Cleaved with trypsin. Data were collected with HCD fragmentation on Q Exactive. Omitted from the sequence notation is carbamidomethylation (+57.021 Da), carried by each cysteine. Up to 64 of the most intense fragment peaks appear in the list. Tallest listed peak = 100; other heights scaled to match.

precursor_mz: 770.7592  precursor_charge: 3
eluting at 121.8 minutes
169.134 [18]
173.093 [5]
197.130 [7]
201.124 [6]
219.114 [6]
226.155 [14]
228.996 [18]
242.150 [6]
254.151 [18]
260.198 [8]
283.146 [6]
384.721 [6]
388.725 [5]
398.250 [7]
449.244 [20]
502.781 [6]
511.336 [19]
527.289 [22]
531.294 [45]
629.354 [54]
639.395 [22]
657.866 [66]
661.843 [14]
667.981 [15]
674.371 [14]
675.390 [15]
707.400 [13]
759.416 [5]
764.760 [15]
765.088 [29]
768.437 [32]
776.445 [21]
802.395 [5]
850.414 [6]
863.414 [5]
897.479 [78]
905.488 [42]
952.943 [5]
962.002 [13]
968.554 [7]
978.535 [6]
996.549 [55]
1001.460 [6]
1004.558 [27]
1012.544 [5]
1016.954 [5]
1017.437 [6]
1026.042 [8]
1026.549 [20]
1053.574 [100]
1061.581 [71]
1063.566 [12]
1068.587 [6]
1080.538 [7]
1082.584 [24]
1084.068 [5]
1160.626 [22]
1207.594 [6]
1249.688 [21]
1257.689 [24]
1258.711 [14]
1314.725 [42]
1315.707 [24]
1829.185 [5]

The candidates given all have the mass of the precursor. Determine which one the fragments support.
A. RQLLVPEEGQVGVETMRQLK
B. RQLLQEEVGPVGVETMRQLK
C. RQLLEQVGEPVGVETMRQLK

Answer: B
Tally of matched b and y ions: 17 for A, 28 for B and 22 for C.

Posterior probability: 0.99
Matched peaks: 169.13: PV-CO internal; 197.13: PV internal; 242.15: QL internal; 254.15: VGP internal; 260.20: y2+; 384.72: b6++; 388.73: y6++; 398.25: b3+; 449.24: b7++; 502.78: y8++; 511.34: b4+; 527.29: b9++; 531.29: y9++; 629.35: y11++; 639.40: b5+; 657.87: y12++; 675.39: y5+; 707.40: y13++; 759.42: y6-NH3+; 764.76: precursor-H2O+++; 765.09: precursor-NH3+++; 768.44: b6+; 776.45: y6+; 897.48: b7+; 905.49: y7+; 962.00: b17++; 968.55: a8+; 978.54: b8-H2O+; 996.55: b8+; 1004.56: y8+; 1026.04: b18++; 1053.57: b9+; 1061.58: y9+; 1068.59: y19-H2O++; 1082.58: b19++; 1249.69: b11+; 1257.69: y11+; 1314.73: y12+